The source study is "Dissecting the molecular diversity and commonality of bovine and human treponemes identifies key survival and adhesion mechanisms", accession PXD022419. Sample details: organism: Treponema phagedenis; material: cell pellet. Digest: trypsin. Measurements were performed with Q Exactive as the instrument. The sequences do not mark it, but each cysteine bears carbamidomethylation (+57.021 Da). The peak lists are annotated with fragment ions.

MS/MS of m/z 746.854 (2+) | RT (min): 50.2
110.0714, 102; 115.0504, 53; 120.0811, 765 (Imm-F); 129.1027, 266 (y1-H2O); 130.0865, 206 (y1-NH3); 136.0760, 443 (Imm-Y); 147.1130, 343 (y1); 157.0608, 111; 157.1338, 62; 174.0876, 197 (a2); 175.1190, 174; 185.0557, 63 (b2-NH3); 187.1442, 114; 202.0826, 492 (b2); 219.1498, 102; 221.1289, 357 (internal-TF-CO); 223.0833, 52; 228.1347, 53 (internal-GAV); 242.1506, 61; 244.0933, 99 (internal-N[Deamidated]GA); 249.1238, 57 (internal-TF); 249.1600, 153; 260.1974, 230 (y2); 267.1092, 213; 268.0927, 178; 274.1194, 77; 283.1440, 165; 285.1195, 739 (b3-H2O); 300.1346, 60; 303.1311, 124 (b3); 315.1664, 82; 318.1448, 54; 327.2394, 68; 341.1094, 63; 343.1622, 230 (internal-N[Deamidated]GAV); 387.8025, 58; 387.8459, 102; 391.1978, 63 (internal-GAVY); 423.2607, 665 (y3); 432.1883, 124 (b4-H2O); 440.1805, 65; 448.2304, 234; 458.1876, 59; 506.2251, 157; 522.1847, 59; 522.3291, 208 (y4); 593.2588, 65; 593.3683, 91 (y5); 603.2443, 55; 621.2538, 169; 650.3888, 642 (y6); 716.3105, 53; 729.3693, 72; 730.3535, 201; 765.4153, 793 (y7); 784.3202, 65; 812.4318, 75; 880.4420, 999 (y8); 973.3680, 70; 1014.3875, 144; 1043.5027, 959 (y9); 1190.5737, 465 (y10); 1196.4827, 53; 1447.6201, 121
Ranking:
#1 NSTFYDN[Deamidated]GAVYIK [0.99]
Mods: deamidation on N7; Elemental formula: C68H97N15O23; Backbone bonds with an ion: 11 of 12; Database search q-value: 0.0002; Measured neutral mass: 1491.693 Da; Order not shown by the fragments: N1-S2